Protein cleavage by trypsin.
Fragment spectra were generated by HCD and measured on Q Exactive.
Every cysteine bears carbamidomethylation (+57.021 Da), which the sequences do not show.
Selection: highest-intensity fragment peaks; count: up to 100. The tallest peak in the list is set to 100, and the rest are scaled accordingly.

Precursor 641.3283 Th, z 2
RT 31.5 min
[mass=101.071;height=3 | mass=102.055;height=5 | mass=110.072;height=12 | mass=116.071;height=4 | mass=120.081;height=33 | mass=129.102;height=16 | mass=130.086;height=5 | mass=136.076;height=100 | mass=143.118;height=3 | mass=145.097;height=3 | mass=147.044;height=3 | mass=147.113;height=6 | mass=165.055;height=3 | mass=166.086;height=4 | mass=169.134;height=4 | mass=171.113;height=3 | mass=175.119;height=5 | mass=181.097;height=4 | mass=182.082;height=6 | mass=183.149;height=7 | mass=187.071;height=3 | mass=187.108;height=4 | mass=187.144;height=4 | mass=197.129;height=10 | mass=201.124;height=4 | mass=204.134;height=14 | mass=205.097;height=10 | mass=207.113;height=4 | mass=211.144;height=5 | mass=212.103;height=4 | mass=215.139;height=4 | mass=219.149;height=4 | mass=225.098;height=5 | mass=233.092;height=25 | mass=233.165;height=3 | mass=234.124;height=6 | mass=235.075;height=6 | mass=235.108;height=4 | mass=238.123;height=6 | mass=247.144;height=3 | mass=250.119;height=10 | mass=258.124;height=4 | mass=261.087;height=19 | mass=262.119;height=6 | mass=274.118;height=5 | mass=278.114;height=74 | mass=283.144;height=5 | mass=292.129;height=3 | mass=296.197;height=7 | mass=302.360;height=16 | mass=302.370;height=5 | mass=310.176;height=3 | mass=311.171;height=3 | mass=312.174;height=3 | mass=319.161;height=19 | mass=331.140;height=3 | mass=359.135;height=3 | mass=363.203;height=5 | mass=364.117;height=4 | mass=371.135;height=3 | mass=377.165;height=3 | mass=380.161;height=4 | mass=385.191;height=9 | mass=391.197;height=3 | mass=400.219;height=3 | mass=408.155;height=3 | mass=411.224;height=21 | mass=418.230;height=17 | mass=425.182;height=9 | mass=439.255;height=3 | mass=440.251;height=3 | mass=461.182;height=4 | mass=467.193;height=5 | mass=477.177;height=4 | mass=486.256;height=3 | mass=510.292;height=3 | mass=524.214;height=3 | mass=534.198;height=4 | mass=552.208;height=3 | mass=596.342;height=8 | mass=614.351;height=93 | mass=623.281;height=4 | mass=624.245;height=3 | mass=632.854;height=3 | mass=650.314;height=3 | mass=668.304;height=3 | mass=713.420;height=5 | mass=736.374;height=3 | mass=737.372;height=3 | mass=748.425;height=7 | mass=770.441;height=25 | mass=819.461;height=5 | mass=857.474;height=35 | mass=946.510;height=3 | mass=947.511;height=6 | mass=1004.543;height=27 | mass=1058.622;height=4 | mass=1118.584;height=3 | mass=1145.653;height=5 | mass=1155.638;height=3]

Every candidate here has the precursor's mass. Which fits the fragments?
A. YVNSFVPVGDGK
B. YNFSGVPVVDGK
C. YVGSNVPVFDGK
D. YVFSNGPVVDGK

B: YNFSGVPVVDGK. The counts of b and y ions that match are 4 for A, 13 for B, 4 for C and 7 for D.

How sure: 0.99
Annotated peaks: 120.081: imm. F | 129.102: y1-H2O | 130.086: y1-NH3 | 136.076: imm. Y | 147.113: y1 | 169.134: internal VP-CO | 187.108: y2-NH3 | 197.129: internal VP | 204.134: y2 | 207.113: internal FS-CO | 234.124: internal NF-CO | 235.108: internal FS | 250.119: a2 | 261.087: b2-NH3 | 262.119: internal NF | 274.118: internal FSG-H2O | 278.114: b2 | 292.129: internal FSG | 296.197: internal VPV | 319.161: y3 | 391.197: internal FSGV | 400.219: y4-H2O | 408.155: b3-NH3 | 411.224: internal PVVD | 418.230: y4 | 425.182: b3 | 552.208: b5-NH3 | 596.342: y6-H2O | 614.351: y6 | 668.304: b6 | 713.420: y7 | 770.441: y8 | 857.474: y9 | 1004.543: y10 | 1118.584: y11